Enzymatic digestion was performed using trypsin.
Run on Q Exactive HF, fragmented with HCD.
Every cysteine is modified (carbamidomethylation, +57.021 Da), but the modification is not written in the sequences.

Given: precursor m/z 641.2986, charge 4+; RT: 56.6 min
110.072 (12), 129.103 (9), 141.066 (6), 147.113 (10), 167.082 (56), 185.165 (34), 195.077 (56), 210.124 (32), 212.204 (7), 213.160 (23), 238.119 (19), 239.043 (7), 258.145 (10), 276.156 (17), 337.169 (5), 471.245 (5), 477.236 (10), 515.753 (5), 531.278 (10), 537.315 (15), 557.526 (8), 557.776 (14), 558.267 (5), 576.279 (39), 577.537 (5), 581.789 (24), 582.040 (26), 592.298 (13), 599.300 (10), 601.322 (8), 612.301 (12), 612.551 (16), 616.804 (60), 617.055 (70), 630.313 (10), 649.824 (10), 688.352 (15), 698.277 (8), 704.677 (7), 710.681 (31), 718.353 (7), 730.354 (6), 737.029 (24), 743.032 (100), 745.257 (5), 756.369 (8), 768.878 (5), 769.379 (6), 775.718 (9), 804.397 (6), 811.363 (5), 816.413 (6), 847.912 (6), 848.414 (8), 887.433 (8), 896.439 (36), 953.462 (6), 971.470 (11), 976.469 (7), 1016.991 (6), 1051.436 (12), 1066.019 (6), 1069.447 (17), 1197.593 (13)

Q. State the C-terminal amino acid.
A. K = lysine.

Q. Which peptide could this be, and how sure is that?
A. AS(ph)PPPSGPPSATHTPFHQSPVEEK - 98%

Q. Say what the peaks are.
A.
  743.032 y21(3+)
  617.055 p-H3PO4(4+) iso1
  616.804 p-H3PO4(4+)
  576.279 b7-H3PO4
  896.439 y16(2+)
  710.681 y20(3+)
  582.040 y22(4+) iso1
  581.789 y22(4+)
  238.119 b3-H3PO4
  276.156 y2
  688.352 y6
  557.776 y21(4+) iso1
  1197.593 y10
  110.072 H immonium
  630.313 y17(3+)
  147.113 y1
  258.145 y2-H2O
  599.300 y10(2+)
  649.824 y11(2+)
  477.236 y8(2+)
  129.103 y1-H2O
  887.433 y16-H2O(2+)
  848.414 y15(2+) iso1
  601.322 y5
  756.369 b16-H3PO4(2+)
  557.526 y21(4+)
  239.043 b2
  718.353 y12(2+)
  816.413 y7
  141.066 b2-H3PO4
  804.397 y14(2+)
  847.912 y15(2+)
  953.462 y8
  769.379 y13(2+) iso1
  1016.991 y19(2+)
  768.878 y13(2+)